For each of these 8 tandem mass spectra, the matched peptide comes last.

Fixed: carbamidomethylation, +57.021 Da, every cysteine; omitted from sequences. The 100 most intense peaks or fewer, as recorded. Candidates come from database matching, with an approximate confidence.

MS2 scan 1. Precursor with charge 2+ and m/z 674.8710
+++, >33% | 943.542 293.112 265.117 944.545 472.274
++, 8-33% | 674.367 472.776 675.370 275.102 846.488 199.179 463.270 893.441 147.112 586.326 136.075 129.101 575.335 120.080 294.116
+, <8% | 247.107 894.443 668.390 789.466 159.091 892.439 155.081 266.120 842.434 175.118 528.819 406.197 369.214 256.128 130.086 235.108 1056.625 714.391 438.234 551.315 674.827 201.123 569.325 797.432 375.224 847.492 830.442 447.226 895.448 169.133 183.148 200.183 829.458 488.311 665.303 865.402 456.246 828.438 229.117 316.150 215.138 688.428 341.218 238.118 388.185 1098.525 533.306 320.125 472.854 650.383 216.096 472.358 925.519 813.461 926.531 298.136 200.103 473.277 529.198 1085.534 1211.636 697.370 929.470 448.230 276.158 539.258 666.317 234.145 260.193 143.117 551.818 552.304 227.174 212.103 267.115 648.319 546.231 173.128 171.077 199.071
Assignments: 147.112 y1 +K, 276.158 y2 +E, 375.224 y3 +V, 488.311 y4 +I, 575.335 y5 +S, 688.428 y6 +L, 789.466 y7 +T, 846.488 y8 +G, 943.542 y9 +P, 472.274 y9++, 1056.625 y10 +I, 528.819 y10++, 293.112 b2 +EY, 406.197 b3 +I, 129.101 y1-H2O, 130.086 y1-NH3, 829.458 y8-NH3, 925.519 y9-H2O, 463.270 y9-H2O++, 275.102 b2-H2O, 388.185 b3-H2O, 265.117 a2, 155.081 internal PG, 173.128 internal LS-CO, 201.123 internal LS, 215.138 internal TL, 229.117 internal VE, 238.118 internal PGT-H2O, 256.128 internal PGT, 369.214 internal IPGT, 456.246 internal PGTLS, 569.325 internal PGTLSI, 136.075 imm. Y, 266.120 a2 isotope, 294.116 b2 isotope, 472.776 y9++ isotope, 473.277 y9++ 2nd isotope, 847.492 y8 isotope, 944.545 y9 isotope
Leading candidate: EYIPGTLSIVEK
Reliability: 99%
Other possibilities: none in contention

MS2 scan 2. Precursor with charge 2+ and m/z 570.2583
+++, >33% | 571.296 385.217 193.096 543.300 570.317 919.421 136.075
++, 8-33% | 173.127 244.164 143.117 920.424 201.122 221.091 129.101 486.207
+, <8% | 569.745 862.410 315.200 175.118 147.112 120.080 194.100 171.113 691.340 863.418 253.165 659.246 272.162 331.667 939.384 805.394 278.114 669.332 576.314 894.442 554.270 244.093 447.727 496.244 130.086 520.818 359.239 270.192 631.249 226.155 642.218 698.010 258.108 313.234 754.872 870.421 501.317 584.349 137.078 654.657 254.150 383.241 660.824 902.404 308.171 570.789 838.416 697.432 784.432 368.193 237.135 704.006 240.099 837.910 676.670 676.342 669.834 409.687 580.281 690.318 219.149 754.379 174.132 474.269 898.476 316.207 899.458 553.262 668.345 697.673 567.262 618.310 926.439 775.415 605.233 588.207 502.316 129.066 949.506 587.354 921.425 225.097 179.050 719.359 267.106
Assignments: 147.112 y1 +K, 244.164 y2 +P, 315.200 y3 +A, 576.314 y5 +NF, 691.340 y6 +D, 805.394 y7 +N, 862.410 y8 +G, 919.421 y9 +G, 221.091 b2 +GY, 278.114 b3 +G, 129.101 y1-H2O, 130.086 y1-NH3, 226.155 y2-H2O, 902.404 y9-NH3, 193.096 a2, 120.080 imm. F, 136.075 imm. Y, 137.078 imm. Y isotope, 194.100 a2 isotope, 316.207 y3 isotope, 863.418 y8 isotope, 920.424 y9 isotope, 921.425 y9 2nd isotope
Leading candidate: GYGGNDNFAPK
Reliability: 99%
Other possibilities: none in contention

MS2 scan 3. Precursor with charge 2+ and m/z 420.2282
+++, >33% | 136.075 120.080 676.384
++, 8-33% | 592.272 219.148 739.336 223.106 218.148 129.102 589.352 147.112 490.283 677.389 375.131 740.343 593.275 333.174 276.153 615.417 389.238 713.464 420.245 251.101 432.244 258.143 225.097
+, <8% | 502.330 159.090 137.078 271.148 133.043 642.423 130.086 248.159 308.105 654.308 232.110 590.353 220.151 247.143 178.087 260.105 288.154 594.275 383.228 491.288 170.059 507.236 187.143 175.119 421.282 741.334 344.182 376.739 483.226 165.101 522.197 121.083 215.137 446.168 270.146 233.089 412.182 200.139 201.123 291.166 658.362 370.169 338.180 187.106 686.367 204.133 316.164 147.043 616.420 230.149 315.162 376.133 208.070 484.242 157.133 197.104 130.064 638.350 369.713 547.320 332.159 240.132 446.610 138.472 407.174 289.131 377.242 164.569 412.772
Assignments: 147.112 y1 +K, 276.153 y2 +E, 389.238 y3 +I, 490.283 y4 +T, 589.352 y5 +V, 676.384 y6 +S, 251.101 b2 +YS, 129.102 y1-H2O, 130.086 y1-NH3, 258.143 y2-H2O, 233.089 b2-H2O, 332.159 b3-H2O, 223.106 a2, 270.146 internal SVT-H2O, 288.154 internal SVT, 344.182 internal TIE, 136.075 imm. Y, 137.078 imm. Y isotope, 491.288 y4 isotope, 590.353 y5 isotope, 677.389 y6 isotope
Leading candidate: YSVTIEK
Reliability: 99%
Other possibilities: none in contention

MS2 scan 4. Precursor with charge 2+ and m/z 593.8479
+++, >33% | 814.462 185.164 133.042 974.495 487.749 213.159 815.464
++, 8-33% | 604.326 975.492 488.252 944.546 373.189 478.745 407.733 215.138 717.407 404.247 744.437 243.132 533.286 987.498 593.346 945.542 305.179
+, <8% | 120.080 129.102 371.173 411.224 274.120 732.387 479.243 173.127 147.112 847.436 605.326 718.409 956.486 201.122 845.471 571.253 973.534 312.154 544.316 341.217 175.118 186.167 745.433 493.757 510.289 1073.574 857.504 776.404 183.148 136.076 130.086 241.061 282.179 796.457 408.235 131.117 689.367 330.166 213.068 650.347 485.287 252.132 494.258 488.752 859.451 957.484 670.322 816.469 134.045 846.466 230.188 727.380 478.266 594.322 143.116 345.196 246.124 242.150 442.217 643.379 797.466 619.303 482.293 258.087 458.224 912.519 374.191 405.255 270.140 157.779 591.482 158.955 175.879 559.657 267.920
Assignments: 175.118 y1 +R, 544.316 y4 +QQL, 744.437 y6 +TV, 857.504 y7 +I, 944.546 y8 +S, 1073.574 y9 +E, 243.132 b2 +IE, 330.166 b3 +S, 643.379 b6 +ITV, 312.154 b3-H2O, 215.138 a2, 945.542 y8 isotope
Leading candidate: IESITVQQLR
Reliability: 90%
Other possibilities: none in contention

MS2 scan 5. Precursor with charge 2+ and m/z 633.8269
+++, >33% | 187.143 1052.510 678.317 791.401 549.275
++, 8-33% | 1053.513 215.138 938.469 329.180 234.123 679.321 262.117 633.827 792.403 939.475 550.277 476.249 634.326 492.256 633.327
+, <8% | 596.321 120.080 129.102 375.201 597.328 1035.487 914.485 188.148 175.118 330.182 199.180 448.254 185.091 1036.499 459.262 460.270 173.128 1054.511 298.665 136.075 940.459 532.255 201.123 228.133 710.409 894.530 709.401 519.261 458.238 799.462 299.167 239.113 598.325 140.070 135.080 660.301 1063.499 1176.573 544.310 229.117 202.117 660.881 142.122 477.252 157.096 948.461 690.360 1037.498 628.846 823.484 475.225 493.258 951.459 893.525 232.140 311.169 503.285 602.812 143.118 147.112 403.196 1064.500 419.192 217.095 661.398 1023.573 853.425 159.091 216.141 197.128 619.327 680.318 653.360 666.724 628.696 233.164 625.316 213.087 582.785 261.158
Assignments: 175.118 y1 +R, 232.140 y2 +G, 492.256 y4 +PY, 549.275 y5 +G, 678.317 y6 +E, 791.401 y7 +I, 938.469 y8 +F, 1052.510 y9 +N, 215.138 b2 +TI, 329.180 b3 +N, 476.249 b4 +F, 475.225 y4-NH3, 660.301 y6-H2O, 1035.487 y9-NH3, 197.128 b2-H2O, 311.169 b3-H2O, 458.238 b4-H2O, 187.143 a2, 448.254 a4, 625.316 parent-NH3++, 633.827 parent++, 228.133 internal IN, 233.164 internal FI-CO, 234.123 internal NF-CO, 261.158 internal FI, 262.117 internal NF, 375.201 internal INF, 120.080 imm. F, 136.075 imm. Y, 188.148 a2 isotope, 216.141 b2 isotope, 330.182 b3 isotope, 477.252 b4 isotope, 493.258 y4 isotope, 550.277 y5 isotope, 634.326 parent++ isotope, 679.321 y6 isotope, 680.318 y6 2nd isotope, 792.403 y7 isotope, 939.475 y8 isotope, 1036.499 y9-NH3 isotope, 1037.498 y9-NH3 2nd isotope, 1053.513 y9 isotope, 1054.511 y9 2nd isotope
Leading candidate: TINFIEGPYGR
Reliability: 99%
Other possibilities: none in contention

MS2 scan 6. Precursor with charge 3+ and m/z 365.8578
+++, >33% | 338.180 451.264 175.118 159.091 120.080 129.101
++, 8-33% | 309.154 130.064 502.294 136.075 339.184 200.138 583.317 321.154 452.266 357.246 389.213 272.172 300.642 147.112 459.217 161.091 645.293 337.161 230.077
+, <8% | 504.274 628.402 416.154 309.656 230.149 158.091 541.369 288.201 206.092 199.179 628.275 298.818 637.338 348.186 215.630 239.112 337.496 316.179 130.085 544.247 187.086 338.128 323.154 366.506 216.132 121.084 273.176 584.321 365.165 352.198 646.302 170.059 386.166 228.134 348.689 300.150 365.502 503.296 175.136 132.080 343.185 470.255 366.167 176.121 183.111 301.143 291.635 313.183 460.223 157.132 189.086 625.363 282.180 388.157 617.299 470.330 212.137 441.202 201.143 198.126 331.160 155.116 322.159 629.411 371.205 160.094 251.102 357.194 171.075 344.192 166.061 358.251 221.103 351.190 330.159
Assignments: 175.118 y1 +R, 338.180 y2 +Y, 451.264 y3 +I, 637.338 y4 +W, 230.149 b2 +TK, 459.217 b4 +ND, 645.293 b5 +W, 323.154 b5++, 158.091 y1-NH3, 321.154 y2-NH3, 212.137 b2-H2O, 441.202 b4-H2O, 628.275 b5-NH3, 617.299 a5, 230.077 internal ND, 416.154 internal NDW, 544.247 internal KNDW, 136.075 imm. Y, 159.091 imm. W, 160.094 imm. W isotope, 176.121 y1 isotope, 322.159 y2-NH3 isotope, 339.184 y2 isotope, 452.266 y3 isotope, 460.223 b4 isotope, 646.302 b5 isotope
Leading candidate: TKNDWIYR
Reliability: 95%
Other possibilities: none in contention

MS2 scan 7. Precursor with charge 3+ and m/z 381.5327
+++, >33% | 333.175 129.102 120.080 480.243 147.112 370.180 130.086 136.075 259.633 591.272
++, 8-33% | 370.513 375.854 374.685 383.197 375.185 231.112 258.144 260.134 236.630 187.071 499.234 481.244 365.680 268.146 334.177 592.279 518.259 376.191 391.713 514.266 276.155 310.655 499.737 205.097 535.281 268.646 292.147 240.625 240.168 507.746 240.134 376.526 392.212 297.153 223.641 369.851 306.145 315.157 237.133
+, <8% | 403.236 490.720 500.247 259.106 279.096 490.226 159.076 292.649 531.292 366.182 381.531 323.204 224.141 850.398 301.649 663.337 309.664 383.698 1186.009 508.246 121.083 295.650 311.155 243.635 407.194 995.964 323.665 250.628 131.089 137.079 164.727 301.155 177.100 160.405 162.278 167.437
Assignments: 147.112 y1 +K, 276.155 y2 +E, 333.175 y3 +G, 480.243 y4 +F, 240.625 y4++, 507.746 y8++, 129.102 b2++ +KK, 535.281 b4 +YD, 268.146 b4++, 663.337 b5 +Q, 130.086 y1-NH3, 258.144 y2-H2O, 591.272 y5-NH3, 295.650 y5-H2O++, 499.234 y8-NH3++, 240.168 b2-NH3, 403.236 b3-NH3, 518.259 b4-NH3, 259.633 b4-NH3++, 323.665 b5-NH3++, 850.398 b7-NH3, 490.226 b8-NH3++, 375.854 parent-NH3+++, 381.531 parent+++, 159.076 internal GE-CO, 177.100 internal FG-CO, 187.071 internal GE, 205.097 internal FG, 279.096 internal YD, 407.194 internal KYD, 120.080 imm. F, 136.075 imm. Y, 121.083 imm. F isotope, 131.089 y1-NH3 isotope, 137.079 imm. Y isotope, 260.134 b4-NH3++ isotope, 268.646 b4++ isotope, 334.177 y3 isotope, 376.191 parent-NH3+++ isotope, 376.526 parent-NH3+++ 2nd isotope, 481.244 y4 isotope, 499.737 y8-NH3++ isotope, 508.246 y8++ isotope, 592.279 y5-NH3 isotope
Leading candidate: KKYDQFGEK
Reliability: 99%
Other possibilities: none in contention

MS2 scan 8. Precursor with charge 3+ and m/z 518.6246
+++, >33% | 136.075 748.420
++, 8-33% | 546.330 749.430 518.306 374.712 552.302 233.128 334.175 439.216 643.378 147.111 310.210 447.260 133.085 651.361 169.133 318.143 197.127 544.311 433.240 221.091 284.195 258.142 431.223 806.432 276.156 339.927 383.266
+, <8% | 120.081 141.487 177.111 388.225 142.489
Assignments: 147.111 y1 +K, 276.156 y2 +E, 439.216 y3 +Y, 552.302 y4 +L, 651.361 y5 +V, 748.420 y6 +P, 374.712 y6++, 221.091 b2 +YG, 334.175 b3 +L, 447.260 b4 +L, 546.330 b5 +V, 643.378 b6 +P, 806.432 b7 +Y, 258.142 y2-H2O, 169.133 internal VP-CO, 197.127 internal VP, 284.195 internal GLL, 310.210 internal LVP, 383.266 internal GLLV, 136.075 imm. Y, 749.430 y6 isotope
Leading candidate: YGLLVPYPVLYEK
Reliability: 99%
Other possibilities: none in contention

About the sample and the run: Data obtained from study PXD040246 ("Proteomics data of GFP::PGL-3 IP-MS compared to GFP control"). Origin (species): Caenorhabditis elegans. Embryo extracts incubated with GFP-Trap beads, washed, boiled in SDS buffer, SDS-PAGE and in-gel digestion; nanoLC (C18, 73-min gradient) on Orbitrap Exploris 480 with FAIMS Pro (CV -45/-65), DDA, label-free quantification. Sample conditions: material: embryos; treatment: heat stress (26 °C); extract: GFP-Trap immunoprecipitation. Peptides were generated by digestion with trypsin. The instrument was Orbitrap Exploris 480, and the fragmentation method was HCD.